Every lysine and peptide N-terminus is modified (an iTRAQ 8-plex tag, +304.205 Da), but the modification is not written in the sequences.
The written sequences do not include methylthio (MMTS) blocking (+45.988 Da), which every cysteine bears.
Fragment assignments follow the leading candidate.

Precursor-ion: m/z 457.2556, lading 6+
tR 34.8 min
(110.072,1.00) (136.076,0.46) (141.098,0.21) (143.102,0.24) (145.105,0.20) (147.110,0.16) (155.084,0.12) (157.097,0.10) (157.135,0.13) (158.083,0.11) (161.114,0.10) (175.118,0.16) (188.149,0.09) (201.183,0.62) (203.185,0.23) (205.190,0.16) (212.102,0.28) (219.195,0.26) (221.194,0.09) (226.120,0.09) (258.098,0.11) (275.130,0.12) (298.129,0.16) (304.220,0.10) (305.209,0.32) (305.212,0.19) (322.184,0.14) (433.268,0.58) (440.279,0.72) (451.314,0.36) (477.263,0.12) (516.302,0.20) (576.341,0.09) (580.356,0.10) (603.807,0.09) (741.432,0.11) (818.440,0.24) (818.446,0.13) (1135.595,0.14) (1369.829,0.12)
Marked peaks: 451.314 y1+ +K | 580.356 y2+ +E | 576.341 b2+ +RD | 818.440 b4+ +QN | 1135.595 b7+ +YPG | 603.807 b8++ +A | 322.184 internal-AIH | 110.072 H immonium | 136.076 Y immonium | 305.212 cleaved tag
Ranking:
- RDQNYPGAIAIHHPNVAEK [90%]
Mods: only the fixed ones | Chemical formula: C107[13C]14H192N36[15N]2O34 | Mass error: +0.9 ppm | Protein match: Protease 1 (P15636) | Residues: 342-360 | Protein's organism: Achromobacter lyticus | Stretches of unproven order: R1-D2, Q3-N4, Y5-G7, I9-A17

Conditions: Taxonomy: Homo sapiens. Conditions of this sample: strain: Calu-3; material: cells. Digestion was done with trypsin. Instrument | TripleTOF 5600.